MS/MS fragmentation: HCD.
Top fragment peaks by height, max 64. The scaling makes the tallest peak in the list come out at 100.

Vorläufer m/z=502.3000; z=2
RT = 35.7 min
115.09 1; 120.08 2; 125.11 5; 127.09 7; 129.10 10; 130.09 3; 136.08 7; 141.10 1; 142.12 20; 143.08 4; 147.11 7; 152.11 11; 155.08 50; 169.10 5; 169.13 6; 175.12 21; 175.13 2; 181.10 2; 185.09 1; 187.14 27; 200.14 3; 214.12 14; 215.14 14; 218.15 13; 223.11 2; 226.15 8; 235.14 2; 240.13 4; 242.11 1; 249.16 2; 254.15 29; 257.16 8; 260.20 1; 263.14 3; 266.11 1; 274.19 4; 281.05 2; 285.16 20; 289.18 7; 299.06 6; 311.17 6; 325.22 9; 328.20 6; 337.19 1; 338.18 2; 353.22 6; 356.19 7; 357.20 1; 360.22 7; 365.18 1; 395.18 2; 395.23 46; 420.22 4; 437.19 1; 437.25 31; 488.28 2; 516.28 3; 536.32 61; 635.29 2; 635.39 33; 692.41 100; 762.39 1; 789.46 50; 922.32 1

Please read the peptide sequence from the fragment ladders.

For precursor m/z 502.3000 and charge 2+: neutral mass 1002.585 Da.

y series, read from the C-terminus, beginning at water plus a proton (19.018):
y1 175.12: +156.10 = R
y2 274.19: +99.07 = V
y3 437.25: +163.06 = Y
y4 536.32: +99.07 = V
y5 635.39: +99.07 = V
y6 692.41: +57.02 = G
y7 789.46: +97.05 = P
Interval from the last y ion to the full peptide (MH+): 214.13 = possibly L/I + T (order not shown)

Combined: [gap 214.13]PGVVYVR. These steps give only the mass of each gap.

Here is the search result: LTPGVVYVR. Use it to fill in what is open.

LT weighs 214.132, for the gap of 214.13.
The peptide's calculated mass is 1002.586 Da.

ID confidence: near certain
Peak assignments:
175.12  y1
274.19  y2
437.25  y3
536.32  y4
635.39  y5
692.41  y6
789.46  y7
395.23  y7 2+
215.14  b2
257.16  y2-NH3
420.22  y3-NH3
187.14  a2
127.09  internal PG-CO
155.08  internal PG
235.14  internal VY-CO
254.15  internal PGV
263.14  internal VY
353.22  internal PGVV
516.28  internal PGVVY
136.08  imm. Y